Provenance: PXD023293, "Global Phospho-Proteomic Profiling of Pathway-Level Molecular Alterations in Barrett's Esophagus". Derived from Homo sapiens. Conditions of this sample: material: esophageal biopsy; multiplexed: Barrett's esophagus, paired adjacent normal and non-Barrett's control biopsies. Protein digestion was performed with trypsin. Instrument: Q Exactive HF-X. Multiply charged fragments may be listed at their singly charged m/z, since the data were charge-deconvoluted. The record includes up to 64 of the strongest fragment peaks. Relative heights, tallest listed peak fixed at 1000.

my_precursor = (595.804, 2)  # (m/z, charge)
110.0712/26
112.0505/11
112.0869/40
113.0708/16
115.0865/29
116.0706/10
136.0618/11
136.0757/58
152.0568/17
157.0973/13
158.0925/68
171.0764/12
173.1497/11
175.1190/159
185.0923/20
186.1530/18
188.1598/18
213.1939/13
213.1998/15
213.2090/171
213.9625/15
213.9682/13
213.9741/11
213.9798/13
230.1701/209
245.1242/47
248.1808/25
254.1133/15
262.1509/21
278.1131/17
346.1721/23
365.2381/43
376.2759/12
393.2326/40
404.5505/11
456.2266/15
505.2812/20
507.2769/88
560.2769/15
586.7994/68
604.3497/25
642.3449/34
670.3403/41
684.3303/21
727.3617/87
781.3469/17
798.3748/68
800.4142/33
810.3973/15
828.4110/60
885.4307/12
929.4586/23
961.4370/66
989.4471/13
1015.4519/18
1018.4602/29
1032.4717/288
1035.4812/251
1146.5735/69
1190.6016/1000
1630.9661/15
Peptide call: (+229.16)-YNYGTTSR (high, 99%)
Calculated mass: 1189.5930 Da
Intensity explained: 62%
Bond coverage: 7 of 7
Source protein: Plakophilin-1 (PKP1, Q13835)
Protein positions: 78-85
Organism: Homo sapiens
Specificity: one end was not made by the enzyme
Order not fixed by the main ion series: none
Annotation: 175.1190 (y1); 262.1509 (y2); 684.3303 (y6); 798.3748 (y7); 393.2326 (b1); 507.2769 (b2); 670.3403 (b3); 727.3617 (b4); 828.4110 (b5); 929.4586 (b6); 158.0925 (y1-NH3); 245.1242 (y2-NH3); 346.1721 (y3-NH3); 781.3469 (y7-NH3); 810.3973 (b5-H2O); 365.2381 (a1); 642.3449 (a3); 800.4142 (a5); 586.7994 (precursor-H2O²⁺); 1190.6016 (precursor); 112.0869 (Imm-R-NH3); 136.0757 (Imm-Y); 230.1701 (tag ion)